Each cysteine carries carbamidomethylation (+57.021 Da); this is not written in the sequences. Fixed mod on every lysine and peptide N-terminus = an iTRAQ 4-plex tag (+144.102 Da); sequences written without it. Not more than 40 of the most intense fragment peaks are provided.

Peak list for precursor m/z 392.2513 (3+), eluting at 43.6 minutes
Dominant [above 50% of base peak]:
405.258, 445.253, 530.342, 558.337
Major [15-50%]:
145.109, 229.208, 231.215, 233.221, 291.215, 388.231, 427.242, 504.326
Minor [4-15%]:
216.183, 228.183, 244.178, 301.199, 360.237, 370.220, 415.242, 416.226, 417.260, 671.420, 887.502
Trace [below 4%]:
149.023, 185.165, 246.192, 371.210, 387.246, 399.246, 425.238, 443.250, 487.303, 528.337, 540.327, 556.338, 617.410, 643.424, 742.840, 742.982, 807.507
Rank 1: VGSGLIVNK (near certain, 99%)
Mods: only the fixed ones
Chemical formula: C47[13C]6H95N13[15N]2O14
Calculated monoisotopic mass: 1173.7325 Da
Mass error: -0.4 ppm
Matched intensity: 78%
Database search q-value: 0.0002
Measured neutral mass: 1173.732 Da
Residues whose order the peaks leave open: none
Annotation: {"intact tag": 145.109, "a1": 216.183, "b1": 244.178, "y1": 291.215, "b2": 301.199, "a3": 360.237, "b3-H2O": 370.220, "y2-H2O": 387.246, "b3": 388.231, "y2": 405.258, "a4": 417.260, "b4-H2O": 427.242, "b4": 445.253, "y3-NH3": 487.303, "y3": 504.326, "a5": 530.342, "b5-H2O": 540.327, "b5": 558.337, "y4": 617.410, "a6": 643.424, "b6": 671.420}

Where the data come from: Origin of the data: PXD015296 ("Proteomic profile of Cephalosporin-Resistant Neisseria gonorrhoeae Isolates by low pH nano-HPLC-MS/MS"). The material is from Neisseria gonorrhoeae. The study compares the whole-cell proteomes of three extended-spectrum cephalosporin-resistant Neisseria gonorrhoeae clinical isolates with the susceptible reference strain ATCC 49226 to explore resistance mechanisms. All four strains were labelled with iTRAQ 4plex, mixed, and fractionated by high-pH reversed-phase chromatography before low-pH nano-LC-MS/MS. Sample details: material: cells; medium: GC agar; time: 20 h growth; extract: whole-cell lysate, tryptic peptides; itraq channels: reference strain ATCC 49226 (114) and three cephalosporin-resistant clinical isolates (115, 116, 117). The digest was prepared with trypsin. Acquisition instrument: Q Exactive.